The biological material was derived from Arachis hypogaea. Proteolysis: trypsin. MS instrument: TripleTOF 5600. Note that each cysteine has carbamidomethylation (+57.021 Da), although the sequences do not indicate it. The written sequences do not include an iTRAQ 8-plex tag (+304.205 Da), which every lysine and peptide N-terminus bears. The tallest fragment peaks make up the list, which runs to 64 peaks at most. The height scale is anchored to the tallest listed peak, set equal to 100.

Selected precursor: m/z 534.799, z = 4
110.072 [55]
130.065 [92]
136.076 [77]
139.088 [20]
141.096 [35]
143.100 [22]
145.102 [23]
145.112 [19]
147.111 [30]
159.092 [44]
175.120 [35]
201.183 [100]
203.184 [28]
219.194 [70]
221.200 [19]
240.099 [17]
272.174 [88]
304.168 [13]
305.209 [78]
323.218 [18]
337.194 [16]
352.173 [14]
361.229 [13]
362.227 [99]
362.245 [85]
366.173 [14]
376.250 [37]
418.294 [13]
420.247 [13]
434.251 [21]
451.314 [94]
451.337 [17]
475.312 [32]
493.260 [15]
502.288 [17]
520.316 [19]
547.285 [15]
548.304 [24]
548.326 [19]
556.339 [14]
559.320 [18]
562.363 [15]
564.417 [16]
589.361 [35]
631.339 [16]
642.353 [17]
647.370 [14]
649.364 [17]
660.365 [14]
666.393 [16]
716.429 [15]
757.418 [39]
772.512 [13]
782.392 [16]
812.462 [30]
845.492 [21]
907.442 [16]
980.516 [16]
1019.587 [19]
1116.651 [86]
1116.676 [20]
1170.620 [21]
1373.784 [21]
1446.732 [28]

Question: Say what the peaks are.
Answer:
imm. W: 159.092
y_1: 175.120
y_2: 272.174
b_1: 362.227
a_2: 520.316
b_2: 548.304
b_3-H2O: 631.339
b_3: 649.364
b_6: 907.442
y_5: 1019.587
y_6: 1116.651
y_9: 1373.784

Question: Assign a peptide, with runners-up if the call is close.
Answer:
#1 GWTNSGLPWKEPR (confidence 99%)

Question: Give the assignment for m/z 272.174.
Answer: The signal at m/z 272.174 is annotated y_2: the last 2 residues (PR), charge 1+.

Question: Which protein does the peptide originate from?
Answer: Rhodanese domain-containing protein (Ahy_A08g041076, A0A445C1K3), residues 246 to 258 (shared; other genes: 1).

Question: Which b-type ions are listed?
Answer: b1, b2, b3 and b6.

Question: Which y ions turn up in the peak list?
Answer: y1, y2, y5, y6 and y9.